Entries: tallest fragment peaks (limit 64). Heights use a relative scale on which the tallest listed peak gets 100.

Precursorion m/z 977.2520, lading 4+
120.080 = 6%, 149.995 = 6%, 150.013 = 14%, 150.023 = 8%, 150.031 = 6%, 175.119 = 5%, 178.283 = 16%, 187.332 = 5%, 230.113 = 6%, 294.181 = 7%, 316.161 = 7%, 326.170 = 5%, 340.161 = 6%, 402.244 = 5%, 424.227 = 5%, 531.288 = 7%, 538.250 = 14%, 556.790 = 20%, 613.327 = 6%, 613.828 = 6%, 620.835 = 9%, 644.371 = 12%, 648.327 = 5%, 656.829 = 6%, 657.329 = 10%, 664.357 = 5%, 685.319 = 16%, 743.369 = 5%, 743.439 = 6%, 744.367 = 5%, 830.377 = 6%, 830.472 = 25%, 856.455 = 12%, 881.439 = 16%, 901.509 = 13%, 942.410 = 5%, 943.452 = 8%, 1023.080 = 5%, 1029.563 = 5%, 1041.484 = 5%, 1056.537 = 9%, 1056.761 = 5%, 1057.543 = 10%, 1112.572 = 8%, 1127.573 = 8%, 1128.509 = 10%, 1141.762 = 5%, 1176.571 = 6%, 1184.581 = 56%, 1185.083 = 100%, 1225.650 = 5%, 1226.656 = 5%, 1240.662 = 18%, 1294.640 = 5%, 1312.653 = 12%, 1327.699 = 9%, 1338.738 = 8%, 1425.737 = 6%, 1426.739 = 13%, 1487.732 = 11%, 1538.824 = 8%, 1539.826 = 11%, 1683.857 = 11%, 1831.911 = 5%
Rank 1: EAPPSYGQLIAQGLIPPVEDFPVC[+57.0215]SPNQASVLENLR [high, 99%]
Modifications: carbamidomethylation on C24 | Precursor mass error: +3.1 ppm | Matched intensity: 63% | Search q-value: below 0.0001 | Source protein: Low-density lipoprotein receptor-related protein 12 (LRP12, Q9Y561)
Ion assignments: 120.080: Imm-F; 175.119: y1; 294.181: internal-PPV; 326.170: internal-PVE; 340.161: internal-PNQ; 402.244: y3; 531.288: y4; 538.250: internal-PPVED; 620.835: y11^2+; 644.371: y5; 664.357: y12^2+; 685.319: internal-PPVEDF; 743.439: y6; 744.367: y13^2+; 830.472: y7; 901.509: y8; 943.452: b9; 1029.563: y9; 1056.537: b10; 1057.543: b10 M+1; 1127.573: b11; 1184.581: y21^2+; 1185.083: y21^2+ M+1; 1240.662: y11; 1294.640: b13-H2O; 1312.653: b13; 1327.699: y12; 1425.737: b14; 1487.732: y13; 1538.824: b15; 1539.826: b15 M+1; 1683.857: y15

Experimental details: Taxon: Homo sapiens. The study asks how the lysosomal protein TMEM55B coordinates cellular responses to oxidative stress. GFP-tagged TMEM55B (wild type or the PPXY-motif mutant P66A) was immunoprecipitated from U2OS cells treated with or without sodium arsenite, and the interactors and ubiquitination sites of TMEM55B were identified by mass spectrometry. Recorded for this sample: strain: U2OS; material: cells; genotype: overexpression of TMEM55B-GFP; extract: GFP immunoprecipitation, gel bands. The protease used was trypsin. How were the spectra acquired? On Orbitrap Fusion Lumos, using HCD.